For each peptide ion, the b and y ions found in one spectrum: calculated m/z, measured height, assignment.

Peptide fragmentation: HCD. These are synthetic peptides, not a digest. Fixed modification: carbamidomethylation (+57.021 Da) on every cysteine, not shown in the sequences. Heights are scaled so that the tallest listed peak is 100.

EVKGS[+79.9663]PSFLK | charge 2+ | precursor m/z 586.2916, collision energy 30
'147.113': 73 <y_1+>
'229.118': 9 <b_2+>
'260.197': 49 <y_2+>
'407.265': 15 <y_3+>
'472.236': 73 <y_8++>
'494.297': 5 <y_4+>
'521.770': 29 <y_9++>
'591.350': 100 <y_5+>
'758.348': 6 <y_6+>
'815.370': 47 <y_7+>
'943.465': 30 <y_8+>

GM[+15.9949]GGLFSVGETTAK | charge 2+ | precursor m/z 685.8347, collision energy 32
'147.113': 9 <y_1+>
'205.064': 42 <b_2+>
'218.150': 10 <y_2+>
'262.086': 16 <b_3+>
'319.107': 18 <b_4+>
'319.198': 17 <y_3+>
'420.245': 31 <y_4+>
'432.191': 17 <b_5+>
'470.243': 5 <y_9++>
'549.288': 7 <y_5+>
'579.260': 4 <b_6+>
'606.309': 82 <y_6+>
'705.378': 37 <y_7+>
'765.360': 1 <b_8+>
'792.410': 100 <y_8+>
'939.478': 97 <y_9+>
'1052.562': 16 <y_10+>
'1109.584': 12 <y_11+>
'1166.605': 57 <y_12+>

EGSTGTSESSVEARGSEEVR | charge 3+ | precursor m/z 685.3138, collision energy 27
'187.071': 5 <b_2+>
'274.187': 10 <y_2+>
'452.236': 8 <y_8++>
'516.757': 6 <y_9++>
'609.807': 10 <y_11++>
'653.323': 38 <y_12++>
'676.326': 11 <y_6+>
'717.845': 36 <y_13++>
'761.361': 87 <y_14++>
'811.884': 48 <y_15++>
'840.395': 100 <y_16++>
'890.919': 25 <y_17++>
'934.435': 10 <y_18++>
'962.946': 6 <y_19++>

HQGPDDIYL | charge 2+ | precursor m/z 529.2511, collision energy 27
'132.102': 17 <y_1+>
'266.125': 5 <b_2+>
'295.165': 38 <y_2+>
'325.630': 4 <b_6++>
'382.172': 2 <b_7++>
'463.704': 1 <b_8++>
'535.226': 2 <b_5+>
'650.253': 40 <b_6+>
'735.356': 11 <y_6+>
'763.337': 100 <b_7+>
'926.400': 28 <b_8+>

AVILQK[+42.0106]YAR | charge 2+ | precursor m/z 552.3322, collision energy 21
'171.113': 36 <b_2+>
'175.119': 9 <y_1+>
'246.156': 10 <y_2+>
'284.197': 48 <b_3+>
'354.195': 7 <y_5++>
'397.281': 16 <b_4+>
'409.219': 14 <y_3+>
'410.737': 24 <y_6++>
'467.279': 100 <y_7++>
'516.814': 4 <y_8++>
'525.340': 7 <b_5+>
'579.325': 28 <y_4+>
'695.445': 8 <b_6+>
'707.383': 68 <y_5+>
'820.468': 78 <y_6+>
'858.508': 4 <b_7+>
'929.545': 5 <b_8+>
'933.552': 52 <y_7+>

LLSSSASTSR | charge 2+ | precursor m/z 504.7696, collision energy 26
'227.175': 28 <b_2+>
'314.207': 4 <b_3+>
'363.199': 1 <y_3+>
'391.686': 1 <y_8++>
'448.228': 2 <y_9++>
'450.231': 6 <y_4+>
'521.268': 7 <y_5+>
'608.300': 11 <y_6+>
'695.332': 14 <y_7+>
'782.364': 100 <y_8+>
'895.448': 7 <y_9+>

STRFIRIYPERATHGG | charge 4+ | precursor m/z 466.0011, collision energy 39
'133.061': 84 <y_2+>
'186.087': 3 <y_4++>
'189.087': 9 <b_2+>
'270.120': 22 <y_3+>
'299.656': 5 <y_6++>
'345.188': 22 <b_3+>
'371.167': 4 <y_4+>
'381.224': 61 <b_6++>
'412.704': 15 <y_8++>
'437.767': 19 <b_7++>
'442.204': 7 <y_5+>
'473.933': 66 <b_11+++>
'492.257': 18 <b_4+>
'494.236': 4 <y_9++>
'497.612': 15 <b_12+++>
'506.272': 12 <y_13+++>
'519.298': 68 <b_8++>
'531.295': 100 <b_13+++>
'558.306': 4 <y_14+++>
'576.981': 5 <b_14+++>
'598.306': 4 <y_6+>
'605.341': 14 <b_5+>
'632.346': 35 <b_10++>
'758.905': 7 <y_13++>
'796.439': 8 <b_13++>
'824.401': 22 <y_8+>

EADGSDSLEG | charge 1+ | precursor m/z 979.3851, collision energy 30
'201.087': 14 <b_2+>
'205.082': 33 <y_2+>
'316.114': 31 <b_3+>
'318.166': 28 <y_3+>
'373.135': 36 <b_4+>
'460.167': 25 <b_5+>
'575.194': 64 <b_6+>
'662.226': 100 <b_7+>
'775.310': 58 <b_8+>
'850.342': 22 <y_9+>
'904.353': 28 <b_9+>

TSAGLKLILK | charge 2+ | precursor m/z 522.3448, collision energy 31
'147.113': 67 <y_1+>
'189.087': 47 <b_2+>
'260.124': 4 <b_3+>
'260.197': 43 <y_2+>
'317.146': 10 <b_4+>
'373.281': 10 <y_3+>
'392.786': 18 <y_7++>
'428.305': 100 <y_8++>
'430.230': 10 <b_5+>
'471.821': 96 <y_9++>
'486.365': 18 <y_4+>
'558.325': 7 <b_6+>
'614.460': 29 <y_5+>
'671.409': 31 <b_7+>
'727.544': 14 <y_6+>
'784.565': 56 <y_7+>
'855.603': 84 <y_8+>
'897.577': 25 <b_9+>
'942.635': 16 <y_9+>

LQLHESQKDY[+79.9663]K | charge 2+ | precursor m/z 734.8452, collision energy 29
'147.113': 6 <y_1+>
'242.150': 55 <b_2+>
'355.234': 12 <b_3+>
'390.142': 100 <y_2+>
'492.293': 23 <b_4+>
'505.169': 25 <y_3+>
'557.732': 38 <y_8++>
'614.274': 85 <y_9++>
'621.336': 26 <b_5+>
'633.264': 14 <y_4+>
'661.792': 30 <b_10++>
'678.303': 12 <y_10++>
'836.426': 12 <b_7+>
'848.355': 38 <y_6+>
'964.521': 13 <b_8+>
'977.398': 32 <y_7+>
'1079.548': 63 <b_9+>
'1114.456': 53 <y_8+>
'1227.541': 36 <y_9+>

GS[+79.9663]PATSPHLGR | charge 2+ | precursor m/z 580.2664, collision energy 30
'175.119': 10 <y_1+>
'232.140': 20 <y_2+>
'419.730': 3 <y_8++>
'468.257': 100 <y_9++>
'482.283': 8 <y_4+>
'579.336': 93 <y_5+>
'666.368': 72 <y_6+>
'767.416': 91 <y_7+>
'838.453': 71 <y_8+>
'935.506': 5 <y_9+>

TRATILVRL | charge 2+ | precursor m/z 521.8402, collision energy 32
'132.102': 10 <y_1+>
'258.156': 26 <b_2+>
'288.203': 10 <y_2+>
'307.223': 1 <y_5++>
'328.708': 5 <b_6++>
'329.193': 4 <b_3+>
'378.242': 2 <b_7++>
'387.271': 15 <y_3+>
'430.241': 6 <b_4+>
'456.293': 83 <b_8++>
'471.316': 20 <y_8++>
'543.325': 38 <b_5+>
'613.440': 24 <y_5+>
'656.409': 68 <b_6+>
'714.487': 37 <y_6+>
'755.477': 42 <b_7+>
'785.524': 100 <y_7+>

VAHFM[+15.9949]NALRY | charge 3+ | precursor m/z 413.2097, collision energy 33
'182.081': 72 <y_1+>
'308.172': 33 <b_3+>
'338.182': 37 <y_2+>
'451.266': 100 <y_3+>
'455.240': 11 <b_4+>
'522.303': 32 <y_4+>
'534.258': 11 <y_8++>
'602.276': 16 <b_5+>
'636.346': 26 <y_5+>
'716.318': 18 <b_6+>
'930.450': 17 <y_7+>

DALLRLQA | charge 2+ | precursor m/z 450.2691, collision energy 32
'187.071': 36 <b_2+>
'218.114': 3 <y_2+>
'300.155': 9 <b_3+>
'331.198': 3 <y_3+>
'487.299': 31 <y_4+>
'569.341': 14 <b_5+>
'600.383': 100 <y_5+>
'682.425': 5 <b_6+>
'713.467': 70 <y_6+>
'784.504': 1 <y_7+>
'810.483': 2 <b_7+>